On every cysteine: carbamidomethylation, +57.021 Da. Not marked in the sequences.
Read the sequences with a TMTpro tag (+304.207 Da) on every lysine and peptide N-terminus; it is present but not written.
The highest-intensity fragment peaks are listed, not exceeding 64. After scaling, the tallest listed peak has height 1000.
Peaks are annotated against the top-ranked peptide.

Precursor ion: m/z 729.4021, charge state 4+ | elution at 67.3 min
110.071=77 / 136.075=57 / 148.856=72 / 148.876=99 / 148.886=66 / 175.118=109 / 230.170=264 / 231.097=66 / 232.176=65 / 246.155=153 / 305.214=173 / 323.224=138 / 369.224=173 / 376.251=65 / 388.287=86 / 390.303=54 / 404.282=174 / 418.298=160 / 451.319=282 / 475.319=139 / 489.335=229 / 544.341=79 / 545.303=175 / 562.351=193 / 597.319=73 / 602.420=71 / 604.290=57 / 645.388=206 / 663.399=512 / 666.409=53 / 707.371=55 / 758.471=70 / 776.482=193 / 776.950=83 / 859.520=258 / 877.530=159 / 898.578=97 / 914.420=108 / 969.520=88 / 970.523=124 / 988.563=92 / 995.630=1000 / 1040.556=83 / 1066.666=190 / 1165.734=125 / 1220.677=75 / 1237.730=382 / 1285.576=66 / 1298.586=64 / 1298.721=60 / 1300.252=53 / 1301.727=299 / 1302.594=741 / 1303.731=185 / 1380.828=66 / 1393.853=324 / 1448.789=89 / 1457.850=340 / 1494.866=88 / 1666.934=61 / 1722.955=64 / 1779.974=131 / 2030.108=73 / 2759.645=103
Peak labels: 175.118 = y1+, 231.097 = TE internal, 305.214 = tag ion, 369.224 = y3+, 404.282 = b1+, 475.319 = b2+, 544.341 = b3-H2O+, 562.351 = b3+, 645.388 = b4-H2O+, 663.399 = b4+, 758.471 = b5-H2O+, 776.482 = b5+, 859.520 = b6-H2O+, 877.530 = b6+, 898.578 = y5+, 988.563 = b7-H2O+, 995.630 = y6+, 1066.666 = y7+, 1165.734 = y8+, 1380.828 = y11+, 1494.866 = y13+, 1722.955 = y17+, 1779.974 = y18+
Top candidate: VASTLTEEGGGGGGGGGTVAPPKPPR
Assignment confidence: firm
Other contenders: -
PTMs: only the fixed ones; Monoisotopic mass: 2913.5805 Da; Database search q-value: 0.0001

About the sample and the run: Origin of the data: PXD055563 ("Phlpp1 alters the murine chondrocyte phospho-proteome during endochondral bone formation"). The sample analysed here came from Mus musculus. Conditions of this sample: material: chondrocytes; extract: total protein (unenriched); fraction: 04. Enzyme used for proteolysis: trypsin. Tandem mass spectra were obtained on Orbitrap Fusion Lumos.